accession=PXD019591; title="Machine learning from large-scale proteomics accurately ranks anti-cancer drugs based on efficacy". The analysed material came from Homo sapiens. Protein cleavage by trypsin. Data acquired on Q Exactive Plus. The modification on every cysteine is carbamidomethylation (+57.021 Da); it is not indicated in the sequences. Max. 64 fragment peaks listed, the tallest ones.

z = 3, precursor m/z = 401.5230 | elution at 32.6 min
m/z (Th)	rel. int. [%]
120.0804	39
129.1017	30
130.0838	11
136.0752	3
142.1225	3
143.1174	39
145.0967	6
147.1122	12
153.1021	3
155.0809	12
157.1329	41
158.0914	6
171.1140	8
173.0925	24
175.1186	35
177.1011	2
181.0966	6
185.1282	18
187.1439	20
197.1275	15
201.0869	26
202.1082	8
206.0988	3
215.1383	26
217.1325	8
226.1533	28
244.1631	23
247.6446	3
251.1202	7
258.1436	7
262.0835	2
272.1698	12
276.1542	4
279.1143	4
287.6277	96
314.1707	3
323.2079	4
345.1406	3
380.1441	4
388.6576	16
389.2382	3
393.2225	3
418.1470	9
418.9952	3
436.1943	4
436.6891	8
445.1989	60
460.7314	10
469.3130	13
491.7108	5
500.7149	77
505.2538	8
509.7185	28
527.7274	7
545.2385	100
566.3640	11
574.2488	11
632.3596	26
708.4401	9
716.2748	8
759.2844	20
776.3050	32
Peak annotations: 136.0752 -> Y immonium | 157.1329 -> a2 | 158.0914 -> y1-NH3 | 173.0925 -> int(AE-CO) | 175.1186 -> y1 | 185.1282 -> b2 | 201.0869 -> int(AE) | 279.1143 -> y3-NH3 2+ | 287.6277 -> y3 2+ | 314.1707 -> b3 | 345.1406 -> y4 2+ | 380.1441 -> y5-NH3 2+ | 388.6576 -> y5 2+ | 436.1943 -> y6-H2O 2+ | 436.6891 -> y6-NH3 2+ | 445.1989 -> y6 2+ | 500.7149 -> y7-H2O 2+ | 509.7185 -> y7 2+ | 545.2385 -> y8 2+ | 574.2488 -> y3 | 759.2844 -> y5-NH3 | 776.3050 -> y5
Ranking:
* LAELSDY(ph)RR, near certain
Modifications: phosphorylation on Y7
Elemental formula: C48H80N15O19P
Calculated monoisotopic mass: 1201.5493 Da
Error: -1.7 ppm
Explained intensity: 58%
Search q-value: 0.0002
Protein: RNA-binding protein 14 (RBM14, Q96PK6)
Residues: 608-616
Organism: Homo sapiens